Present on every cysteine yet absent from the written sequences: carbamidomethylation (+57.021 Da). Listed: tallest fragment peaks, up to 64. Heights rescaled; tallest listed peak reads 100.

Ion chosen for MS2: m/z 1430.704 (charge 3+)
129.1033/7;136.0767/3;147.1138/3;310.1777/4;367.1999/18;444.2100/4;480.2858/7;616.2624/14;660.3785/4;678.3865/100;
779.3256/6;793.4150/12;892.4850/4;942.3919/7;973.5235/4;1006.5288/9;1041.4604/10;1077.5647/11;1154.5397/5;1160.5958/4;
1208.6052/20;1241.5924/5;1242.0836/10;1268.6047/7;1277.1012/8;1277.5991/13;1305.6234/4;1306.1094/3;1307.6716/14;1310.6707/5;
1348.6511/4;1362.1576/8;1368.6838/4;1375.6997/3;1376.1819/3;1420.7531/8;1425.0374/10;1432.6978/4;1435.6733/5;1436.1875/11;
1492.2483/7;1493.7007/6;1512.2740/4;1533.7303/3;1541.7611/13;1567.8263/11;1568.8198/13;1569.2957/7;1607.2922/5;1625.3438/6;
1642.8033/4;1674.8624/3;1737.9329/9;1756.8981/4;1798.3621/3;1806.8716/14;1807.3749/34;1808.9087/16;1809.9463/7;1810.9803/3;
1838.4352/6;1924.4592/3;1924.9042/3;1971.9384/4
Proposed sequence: ADKEGDYYVLNGSKMWISSAEHAGLFLVMANVDPTIGYK (confident)
Mods: none
Elemental formula: C194H293N47O59S2
Calculated monoisotopic mass: 4289.0813 Da
Share of listed intensity explained: 83%
Backbone bonds with an ion: 26 of 38
Taxon: Homo sapiens
Observed mass: 4289.090 Da
Ions assigned: 678.3865 y6; 1807.3749 b33^2 M+1; 1208.6052 y11; 367.1999 y3; 1307.6716 y12; 616.2624 b6; 1806.8716 b33^2; 1277.5991 b23^2 M+1; 1568.8198 y14 M+1; 1541.7611 b28^2; 793.4150 y7; 1077.5647 y10; 1567.8263 y14; 1436.1875 b26^2 M+1; 1041.4604 b9; 1425.0374 prec-NH3^3; 1242.0836 b22^2 M+1; 1006.5288 y9; 1737.9329 y16; 1420.7531 y13; 1362.1576 b25^2; 1277.1012 b23^2; 480.2858 y4; 942.3919 b8; 129.1033 y1-H2O; 779.3256 b7; 1625.3438 y30^2; 1435.6733 b26^2; 1154.5397 b10; 1241.5924 b22^2; 1607.2922 b29^2; 973.5235 y18^2; 660.3785 y6-H2O; 444.2100 b4; 1305.6234 b24^2; 310.1777 y2; 1160.5958 y22^2; 1642.8033 b30^2; 1368.6838 y37^3; 892.4850 y8; 1798.3621 b33-NH3^2; 1674.8624 y31^2; 147.1138 y1; 136.0767 immonium Y; 1375.6997 y25^2

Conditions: Sample species: Homo sapiens. Proteins were digested with trypsin. Fragment ions were generated by HCD.